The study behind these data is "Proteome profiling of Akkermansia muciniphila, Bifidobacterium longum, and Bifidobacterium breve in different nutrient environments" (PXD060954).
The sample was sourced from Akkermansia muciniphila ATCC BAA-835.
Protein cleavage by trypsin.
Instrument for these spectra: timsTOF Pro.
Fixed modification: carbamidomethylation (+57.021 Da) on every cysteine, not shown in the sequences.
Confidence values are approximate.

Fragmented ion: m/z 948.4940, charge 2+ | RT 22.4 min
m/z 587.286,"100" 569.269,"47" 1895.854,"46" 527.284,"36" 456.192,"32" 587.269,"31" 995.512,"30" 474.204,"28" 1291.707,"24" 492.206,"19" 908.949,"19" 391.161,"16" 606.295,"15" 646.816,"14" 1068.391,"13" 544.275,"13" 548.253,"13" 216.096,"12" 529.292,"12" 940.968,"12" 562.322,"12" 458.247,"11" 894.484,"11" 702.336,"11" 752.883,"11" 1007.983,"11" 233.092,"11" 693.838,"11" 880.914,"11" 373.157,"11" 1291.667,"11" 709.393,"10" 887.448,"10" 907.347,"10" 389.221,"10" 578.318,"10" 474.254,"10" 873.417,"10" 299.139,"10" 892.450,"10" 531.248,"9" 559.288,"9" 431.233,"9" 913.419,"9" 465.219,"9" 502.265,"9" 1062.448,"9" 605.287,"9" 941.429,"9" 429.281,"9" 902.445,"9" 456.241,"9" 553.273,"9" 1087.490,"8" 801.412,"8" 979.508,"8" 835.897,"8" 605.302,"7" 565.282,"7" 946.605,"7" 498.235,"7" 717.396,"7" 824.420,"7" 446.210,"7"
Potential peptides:
1) MTASTIPTIGVDFGGTSIK: 75%
2) MTASTIPSIGIDFGGTSIK: 15%
Different peptides fit this precursor.
Observed mass: 1894.973 Da
Peaks accounted for (first sequence): 562.322 [y6], 709.393 [y7], 824.420 [y8], 1291.707 [y13], 233.092 [b2], 391.161 [b4], 492.206 [b5], 605.302 [b6], 702.336 [b7], 373.157 [b4-18], 474.204 [b5-18], 587.286 [b6-18]